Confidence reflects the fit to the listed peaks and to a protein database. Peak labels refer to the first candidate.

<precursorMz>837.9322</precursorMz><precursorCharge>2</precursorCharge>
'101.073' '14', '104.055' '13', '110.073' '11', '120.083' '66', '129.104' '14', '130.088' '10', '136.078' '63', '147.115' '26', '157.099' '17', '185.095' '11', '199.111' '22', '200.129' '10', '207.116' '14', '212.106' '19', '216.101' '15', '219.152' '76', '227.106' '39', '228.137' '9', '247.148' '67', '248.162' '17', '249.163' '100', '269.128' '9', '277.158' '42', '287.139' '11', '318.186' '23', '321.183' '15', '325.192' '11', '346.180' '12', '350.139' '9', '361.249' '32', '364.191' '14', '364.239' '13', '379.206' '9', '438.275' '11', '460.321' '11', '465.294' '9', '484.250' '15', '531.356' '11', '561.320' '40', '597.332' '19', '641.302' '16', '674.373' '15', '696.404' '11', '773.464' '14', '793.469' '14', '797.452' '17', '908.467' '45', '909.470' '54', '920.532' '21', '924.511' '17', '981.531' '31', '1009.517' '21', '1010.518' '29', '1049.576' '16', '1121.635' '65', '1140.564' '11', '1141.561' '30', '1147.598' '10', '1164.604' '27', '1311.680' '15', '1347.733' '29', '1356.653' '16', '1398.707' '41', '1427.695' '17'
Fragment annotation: y(1) (147.115) | y(2) (248.162) | y(3) (361.249) | y(4) (460.321) | y(5) (531.356) | y(7) (773.464) | y(8) (920.532) | y(9) (1049.576) | y(10) (1164.604) | y(11) (1311.680) | y(12) (1398.707) | b(2) (277.158) | b(3) (364.191) | b(12) (1427.695) | y(1)-H2O (129.104) | y(1)-NH3 (130.088) | b(3)-H2O (346.180) | a(2) (249.163) | int(SFD) (350.139) | immonium Q (101.073) | immonium F (120.083) | immonium Y (136.078)
What it could be: {"IYSFDEFNQAVLTK": "low, 60%", "IYSFDEFNQAVITK": "very low, 35%"}
Probably mixed in: FVASQMTPAVFDTMK (2+), giving b(2) (247.148) | b(3) (318.186) | y(3) (379.206) | y(5) (641.302) | y(8) (908.467) | y(9) (1009.517) | y(10) (1140.564)

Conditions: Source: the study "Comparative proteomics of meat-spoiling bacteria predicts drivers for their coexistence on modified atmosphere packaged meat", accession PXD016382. The sample: material: bacterial cells; medium: meat simulation medium; time: exponential growth phase. The proteins were cleaved with trypsin. Spectra were acquired by HCD fragmentation; the instrument was Q Exactive HF-X.